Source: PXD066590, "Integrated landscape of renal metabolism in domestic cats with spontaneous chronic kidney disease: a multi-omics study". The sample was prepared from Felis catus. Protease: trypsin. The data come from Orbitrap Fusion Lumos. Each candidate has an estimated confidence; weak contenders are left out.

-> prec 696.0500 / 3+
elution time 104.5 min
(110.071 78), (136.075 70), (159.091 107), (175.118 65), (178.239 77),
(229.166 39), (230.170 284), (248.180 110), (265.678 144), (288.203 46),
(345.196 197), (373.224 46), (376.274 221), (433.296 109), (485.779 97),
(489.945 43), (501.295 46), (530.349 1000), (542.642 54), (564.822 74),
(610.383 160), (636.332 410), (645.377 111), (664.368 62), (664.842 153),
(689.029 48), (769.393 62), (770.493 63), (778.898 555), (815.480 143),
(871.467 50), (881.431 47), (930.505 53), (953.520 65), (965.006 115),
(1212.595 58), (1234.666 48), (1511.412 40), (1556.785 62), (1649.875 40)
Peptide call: (tmt)-N(deam)RPTSIAWDGLDPGK(tmt) (prob. 99%)
Calculated monoisotopic mass: 2085.1260 Da
Precursor error: +1.0 ppm
Bond coverage: 10 of 14
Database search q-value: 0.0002
Measured neutral mass: 2085.128 Da
Residues whose order the peaks leave open: P3-A7
Assignments: 159.091: Imm-W, 230.170: intact tag, 265.678: y3++, 345.196: b1, 376.274: y1, 433.296: y2, 485.779: b7++, 501.295: b2, 530.349: y3, 636.332: b9++, 645.377: y4, 664.842: b10++, 778.898: b12++, 815.480: y6, 871.467: y14++, 930.505: y7, 953.520: b7-NH3, 1556.785: b12